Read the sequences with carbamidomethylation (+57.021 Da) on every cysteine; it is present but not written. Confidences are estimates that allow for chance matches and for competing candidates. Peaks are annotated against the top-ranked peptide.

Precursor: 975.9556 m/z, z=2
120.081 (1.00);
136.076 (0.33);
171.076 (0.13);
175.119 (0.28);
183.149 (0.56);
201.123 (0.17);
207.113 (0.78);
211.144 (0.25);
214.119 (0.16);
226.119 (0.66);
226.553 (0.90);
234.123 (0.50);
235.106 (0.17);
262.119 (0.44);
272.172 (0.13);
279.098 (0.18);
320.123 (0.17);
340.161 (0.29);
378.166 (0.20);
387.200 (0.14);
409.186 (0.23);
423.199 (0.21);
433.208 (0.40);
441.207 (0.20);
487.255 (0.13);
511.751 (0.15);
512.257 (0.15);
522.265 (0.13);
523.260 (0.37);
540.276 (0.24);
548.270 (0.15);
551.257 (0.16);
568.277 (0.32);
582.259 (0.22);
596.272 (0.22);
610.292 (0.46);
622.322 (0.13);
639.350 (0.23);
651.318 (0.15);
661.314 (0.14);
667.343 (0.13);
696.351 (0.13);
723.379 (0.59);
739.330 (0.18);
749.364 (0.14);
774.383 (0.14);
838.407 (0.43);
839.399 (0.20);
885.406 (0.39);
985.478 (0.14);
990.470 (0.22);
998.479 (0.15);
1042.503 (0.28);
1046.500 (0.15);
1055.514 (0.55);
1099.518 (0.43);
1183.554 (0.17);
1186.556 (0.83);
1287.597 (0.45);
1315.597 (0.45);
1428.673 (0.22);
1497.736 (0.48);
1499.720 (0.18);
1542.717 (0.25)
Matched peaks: 120.081 imm. F, 1186.556 y10, 1055.514 y9, 234.123 a2, 1315.597 y11, 262.119 b2, 885.406 y7, 136.076 imm. Y, 175.119 y1, 1542.717 y13, 409.186 b3, 1428.673 y12, 651.318 y5, 998.479 y8, 272.172 y2
Peptide: NFFNLEMGISFSEYPR
Certainty: 0.98
Alternatives: n/a
Formula: C90H127N21O26S
Matched intensity: 31%
Bonds covered: 11 of 15
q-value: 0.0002
Protein match: ABC transporter permease (CBS1_04835, A0ABX5QSH0)
Organism: Fervidobacterium changbaicum
Precursor neutral mass: 1949.897 Da
Order not fixed by the main ion series: N1-F2, S10-F11, S12-Y14

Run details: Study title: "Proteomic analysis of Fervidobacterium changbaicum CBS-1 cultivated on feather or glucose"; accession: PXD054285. The sample is from Fervidobacterium changbaicum. The sample: strain: CBS-1; genome: CP026721. Cleaved with trypsin. The instrument used was Orbitrap Exploris 480.